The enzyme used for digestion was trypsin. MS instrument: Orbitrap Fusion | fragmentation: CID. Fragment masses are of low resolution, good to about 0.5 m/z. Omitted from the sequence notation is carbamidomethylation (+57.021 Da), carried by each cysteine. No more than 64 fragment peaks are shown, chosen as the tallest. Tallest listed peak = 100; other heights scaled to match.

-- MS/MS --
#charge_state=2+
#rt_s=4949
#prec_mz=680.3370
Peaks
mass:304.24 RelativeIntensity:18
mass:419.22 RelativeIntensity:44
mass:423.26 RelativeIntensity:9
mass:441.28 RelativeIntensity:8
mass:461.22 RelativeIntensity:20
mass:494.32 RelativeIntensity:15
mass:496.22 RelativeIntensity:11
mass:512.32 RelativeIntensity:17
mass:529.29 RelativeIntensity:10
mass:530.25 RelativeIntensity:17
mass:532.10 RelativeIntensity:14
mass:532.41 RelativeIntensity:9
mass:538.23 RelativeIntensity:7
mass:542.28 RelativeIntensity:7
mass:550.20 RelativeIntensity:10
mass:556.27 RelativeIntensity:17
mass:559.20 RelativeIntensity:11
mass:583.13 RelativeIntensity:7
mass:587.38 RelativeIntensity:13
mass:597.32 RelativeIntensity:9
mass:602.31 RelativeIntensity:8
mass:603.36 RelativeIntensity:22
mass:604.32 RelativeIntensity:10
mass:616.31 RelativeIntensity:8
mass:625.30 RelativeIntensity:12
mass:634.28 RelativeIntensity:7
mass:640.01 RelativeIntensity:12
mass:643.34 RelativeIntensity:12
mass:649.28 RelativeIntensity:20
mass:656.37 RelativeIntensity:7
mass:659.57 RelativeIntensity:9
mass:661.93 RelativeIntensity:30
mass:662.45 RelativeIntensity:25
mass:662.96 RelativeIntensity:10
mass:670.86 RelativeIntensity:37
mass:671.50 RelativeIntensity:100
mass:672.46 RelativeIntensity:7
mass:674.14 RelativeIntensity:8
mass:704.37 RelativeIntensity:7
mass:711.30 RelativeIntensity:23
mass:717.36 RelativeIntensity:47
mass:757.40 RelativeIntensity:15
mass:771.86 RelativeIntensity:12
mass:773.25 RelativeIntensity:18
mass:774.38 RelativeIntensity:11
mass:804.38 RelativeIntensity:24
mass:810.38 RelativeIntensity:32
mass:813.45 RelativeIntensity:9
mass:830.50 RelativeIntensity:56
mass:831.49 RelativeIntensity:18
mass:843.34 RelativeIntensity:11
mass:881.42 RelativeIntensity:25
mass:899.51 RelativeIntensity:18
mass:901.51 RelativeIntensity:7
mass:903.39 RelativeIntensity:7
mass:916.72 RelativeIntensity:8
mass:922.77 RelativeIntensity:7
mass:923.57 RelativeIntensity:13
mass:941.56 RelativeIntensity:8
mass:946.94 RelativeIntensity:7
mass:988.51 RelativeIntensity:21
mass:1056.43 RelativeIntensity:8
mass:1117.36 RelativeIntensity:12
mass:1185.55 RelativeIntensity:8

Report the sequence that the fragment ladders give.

Precursor record: m/z 680.3370 | charge 2+ | neutral mass 1358.659 Da.

Reading from the C-terminal end, the y series starts at water plus a proton (19.018):
y2 304.24: +285.22 = perhaps E + R, or V + W (order unknown)
y3 419.22: +114.98 = D
y4 532.41: +113.19 = L/I
y5 603.36: +70.95 = A
y6 717.36: +114.00 = N
y7 830.50: +113.14 = L/I
y8 901.51: +71.01 = A
y9 988.51: +87.00 = S
Beyond the last y ion, up to the whole peptide (MH+): 371.16 = a gap that this step does not resolve

b series, reading in from the N-terminus, initial value a proton (1.007):
b? 530.25: +529.24 = a gap that this step does not resolve
b? 643.34: +113.09 = L/I
b? 757.40: +114.06 = N
b? 941.56: +184.16 = perhaps A + L/I, or P + S (order unknown)
b? 1056.43: +114.87 = D
b? 1185.55: +129.12 = E
Mass difference, last b ion to MH+ minus H2O: 156.11 = R

From these steps alone: <371.16>SALNALDER. L = Leu or Ile.

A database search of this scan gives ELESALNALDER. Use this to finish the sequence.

371.16 = ELE (calculated 371.169)
Total: 1358.668 Da calculated, 1358.659 Da from the precursor.

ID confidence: high
Identified fragments:
ion	m/z
precursor-H2O++	671.50
y7	830.50
y6	717.36
y3	419.22
b8-H2O	810.38
y5	603.36
y9	988.51
y7 13C	831.49
y2	304.24
b5-H2O	512.32
b5	530.25
b7	757.40
b9-H2O	923.57
b6	643.34
b6-H2O	625.30
y5 13C	604.32
y4	532.41
y7-NH3	813.45
b11	1185.55
b9	941.56
b10	1056.43
b4-H2O	441.28
y11++	616.31
y8	901.51